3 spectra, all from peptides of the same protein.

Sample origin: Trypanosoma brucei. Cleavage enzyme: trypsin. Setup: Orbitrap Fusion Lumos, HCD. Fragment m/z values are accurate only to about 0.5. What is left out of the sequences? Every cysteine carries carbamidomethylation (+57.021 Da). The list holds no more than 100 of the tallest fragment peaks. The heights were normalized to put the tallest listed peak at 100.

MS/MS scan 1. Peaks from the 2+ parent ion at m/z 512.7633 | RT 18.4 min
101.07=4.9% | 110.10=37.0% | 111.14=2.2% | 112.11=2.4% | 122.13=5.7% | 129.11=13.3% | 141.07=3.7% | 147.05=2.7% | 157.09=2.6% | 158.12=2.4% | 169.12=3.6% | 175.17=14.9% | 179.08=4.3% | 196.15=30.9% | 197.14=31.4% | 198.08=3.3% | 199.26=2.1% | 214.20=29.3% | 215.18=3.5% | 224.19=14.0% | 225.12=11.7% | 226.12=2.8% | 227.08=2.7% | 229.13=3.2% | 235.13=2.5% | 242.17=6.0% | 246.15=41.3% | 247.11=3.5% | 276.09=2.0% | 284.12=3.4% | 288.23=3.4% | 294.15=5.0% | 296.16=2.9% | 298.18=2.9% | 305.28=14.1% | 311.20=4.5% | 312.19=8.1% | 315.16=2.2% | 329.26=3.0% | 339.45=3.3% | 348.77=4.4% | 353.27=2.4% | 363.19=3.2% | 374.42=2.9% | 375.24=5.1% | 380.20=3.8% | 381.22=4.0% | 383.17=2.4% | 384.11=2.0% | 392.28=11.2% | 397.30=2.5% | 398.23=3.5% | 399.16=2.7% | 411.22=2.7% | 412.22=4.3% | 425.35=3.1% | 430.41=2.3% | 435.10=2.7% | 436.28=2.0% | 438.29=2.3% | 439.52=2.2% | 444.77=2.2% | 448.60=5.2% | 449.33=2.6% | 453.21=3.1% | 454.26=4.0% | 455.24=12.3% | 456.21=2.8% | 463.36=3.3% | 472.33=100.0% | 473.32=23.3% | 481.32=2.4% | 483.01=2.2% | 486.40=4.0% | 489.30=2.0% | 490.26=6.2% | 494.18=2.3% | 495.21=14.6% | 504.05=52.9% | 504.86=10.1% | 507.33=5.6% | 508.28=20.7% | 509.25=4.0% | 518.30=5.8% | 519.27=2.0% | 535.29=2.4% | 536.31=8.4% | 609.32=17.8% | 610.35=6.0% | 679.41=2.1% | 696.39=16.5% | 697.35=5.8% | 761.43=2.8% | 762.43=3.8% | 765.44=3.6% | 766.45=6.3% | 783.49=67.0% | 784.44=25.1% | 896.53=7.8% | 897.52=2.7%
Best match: QLSSHPEAR
Est. probability: 0.99
Fragment annotation: 101.07 a1; 110.10 immonium H; 175.17 y1; 214.20 a2; 224.19 b2-H2O; 229.13 y2-NH3; 242.17 b2; 246.15 y2; 305.28 y5(2+); 311.20 b3-H2O; 312.19 b3-NH3; 329.26 b3; 375.24 y3; 392.28 y7(2+); 398.23 b4-H2O; 454.26 y4-H2O; 455.24 y4-NH3; 456.21 y4-NH3 iso1; 472.33 y4; 473.32 y4 iso1; 504.05 precursor-H2O(2+); 535.29 b5-H2O; 536.31 b5-NH3; 609.32 y5; 610.35 y5 iso1; 679.41 y6-NH3; 696.39 y6; 697.35 y6 iso1; 761.43 b7-H2O; 762.43 b7-NH3; 765.44 y7-H2O; 783.49 y7; 784.44 y7 iso1; 896.53 y8; 897.52 y8 iso1

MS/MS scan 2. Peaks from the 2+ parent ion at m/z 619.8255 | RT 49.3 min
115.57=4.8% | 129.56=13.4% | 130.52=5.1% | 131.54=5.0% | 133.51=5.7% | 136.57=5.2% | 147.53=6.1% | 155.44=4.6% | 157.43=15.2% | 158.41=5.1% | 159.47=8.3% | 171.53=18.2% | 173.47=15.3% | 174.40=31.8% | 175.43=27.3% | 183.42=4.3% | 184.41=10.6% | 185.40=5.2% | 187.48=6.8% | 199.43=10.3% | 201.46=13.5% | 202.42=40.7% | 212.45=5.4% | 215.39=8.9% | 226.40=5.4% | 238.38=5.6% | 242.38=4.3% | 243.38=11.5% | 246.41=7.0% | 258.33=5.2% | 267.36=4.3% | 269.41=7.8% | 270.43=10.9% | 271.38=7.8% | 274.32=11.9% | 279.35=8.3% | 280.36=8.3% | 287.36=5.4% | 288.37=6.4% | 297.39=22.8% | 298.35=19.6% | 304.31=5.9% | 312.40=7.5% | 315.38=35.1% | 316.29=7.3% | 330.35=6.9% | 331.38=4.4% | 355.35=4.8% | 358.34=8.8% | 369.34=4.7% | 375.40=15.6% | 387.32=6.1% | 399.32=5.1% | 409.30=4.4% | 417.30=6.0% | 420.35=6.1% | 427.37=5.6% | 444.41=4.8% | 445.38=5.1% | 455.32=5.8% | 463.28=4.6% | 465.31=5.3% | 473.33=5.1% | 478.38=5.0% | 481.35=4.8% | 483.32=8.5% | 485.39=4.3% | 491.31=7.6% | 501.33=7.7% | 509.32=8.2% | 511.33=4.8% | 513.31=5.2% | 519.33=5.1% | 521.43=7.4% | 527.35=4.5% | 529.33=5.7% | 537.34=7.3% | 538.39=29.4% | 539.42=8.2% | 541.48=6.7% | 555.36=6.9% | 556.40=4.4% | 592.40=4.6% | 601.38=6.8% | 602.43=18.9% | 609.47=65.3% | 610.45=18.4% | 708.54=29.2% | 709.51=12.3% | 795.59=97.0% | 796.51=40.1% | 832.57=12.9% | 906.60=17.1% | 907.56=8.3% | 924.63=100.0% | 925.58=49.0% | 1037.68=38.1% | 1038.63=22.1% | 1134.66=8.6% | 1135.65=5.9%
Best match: NSLESVAYSLR
Est. probability: 0.99
Fragment annotation: 174.40 a2; 270.43 y2-H2O; 287.36 a3; 288.37 y2; 297.39 b3-H2O; 315.38 b3; 358.34 y3-NH3; 375.40 y3; 427.37 b4-NH3; 444.41 b4; 513.31 b5-H2O; 521.43 y4-NH3; 538.39 y4; 539.42 y4 iso1; 602.43 a6; 609.47 y5; 610.45 y5 iso1; 708.54 y6; 709.51 y6 iso1; 795.59 y7; 796.51 y7 iso1; 906.60 y8-H2O; 924.63 y8; 925.58 y8 iso1; 1037.68 y9; 1038.63 y9 iso1

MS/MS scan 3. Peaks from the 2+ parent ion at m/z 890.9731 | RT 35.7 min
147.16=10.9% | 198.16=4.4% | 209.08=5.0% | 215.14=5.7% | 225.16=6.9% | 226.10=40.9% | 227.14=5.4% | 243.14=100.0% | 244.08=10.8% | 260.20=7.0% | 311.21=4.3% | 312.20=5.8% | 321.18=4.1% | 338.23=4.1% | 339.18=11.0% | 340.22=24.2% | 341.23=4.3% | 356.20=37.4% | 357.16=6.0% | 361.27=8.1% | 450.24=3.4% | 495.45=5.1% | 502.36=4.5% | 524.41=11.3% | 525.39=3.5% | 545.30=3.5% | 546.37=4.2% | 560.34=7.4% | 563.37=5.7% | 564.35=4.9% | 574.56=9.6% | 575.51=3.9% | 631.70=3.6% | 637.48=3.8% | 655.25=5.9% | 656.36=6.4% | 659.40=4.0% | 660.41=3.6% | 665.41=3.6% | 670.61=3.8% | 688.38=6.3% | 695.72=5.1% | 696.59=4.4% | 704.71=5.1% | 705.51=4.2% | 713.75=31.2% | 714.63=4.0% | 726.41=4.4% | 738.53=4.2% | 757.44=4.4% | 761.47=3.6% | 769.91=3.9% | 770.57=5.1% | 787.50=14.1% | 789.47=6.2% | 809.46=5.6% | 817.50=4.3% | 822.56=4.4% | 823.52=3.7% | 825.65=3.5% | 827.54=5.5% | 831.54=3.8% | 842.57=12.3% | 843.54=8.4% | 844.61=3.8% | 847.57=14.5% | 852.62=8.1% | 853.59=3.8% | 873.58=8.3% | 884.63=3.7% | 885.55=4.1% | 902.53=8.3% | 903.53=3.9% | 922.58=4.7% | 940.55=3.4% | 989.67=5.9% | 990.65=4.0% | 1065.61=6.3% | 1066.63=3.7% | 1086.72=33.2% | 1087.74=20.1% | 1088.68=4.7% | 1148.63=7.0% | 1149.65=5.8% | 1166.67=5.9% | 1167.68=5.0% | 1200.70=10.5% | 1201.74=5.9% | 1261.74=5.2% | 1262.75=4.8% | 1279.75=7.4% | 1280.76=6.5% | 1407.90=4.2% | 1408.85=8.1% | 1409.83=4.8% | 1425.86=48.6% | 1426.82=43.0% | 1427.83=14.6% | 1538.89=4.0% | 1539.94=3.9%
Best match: NQLPQNPHNTIYTIK
Est. probability: 0.99
Fragment annotation: 147.16 y1; 215.14 a2; 225.16 b2-H2O; 226.10 b2-NH3; 243.14 b2; 260.20 y2; 338.23 b3-H2O; 339.18 b3-NH3; 356.20 b3; 357.16 b3 iso1; 361.27 y3; 524.41 y4; 525.39 y4 iso1; 563.37 b5-H2O; 637.48 y5; 713.75 y12(2+); 738.53 y6; 852.62 y7; 853.59 y7 iso1; 989.67 y8; 990.65 y8 iso1; 1086.72 y9; 1087.74 y9 iso1; 1200.70 y10; 1201.74 y10 iso1; 1408.85 y12-NH3; 1409.83 y12-NH3 iso1; 1425.86 y12; 1426.82 y12 iso1; 1538.89 y13; 1539.94 y13 iso1

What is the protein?
Glucose-regulated protein 78, putative (Tb11.02.5450, Q384Q5).

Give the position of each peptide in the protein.
NQLPQNPHNTIYTIK (85-99), QLSSHPEAR (300-308), NSLESVAYSLR (566-576).

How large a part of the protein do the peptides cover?
35 of 653 residues (5%).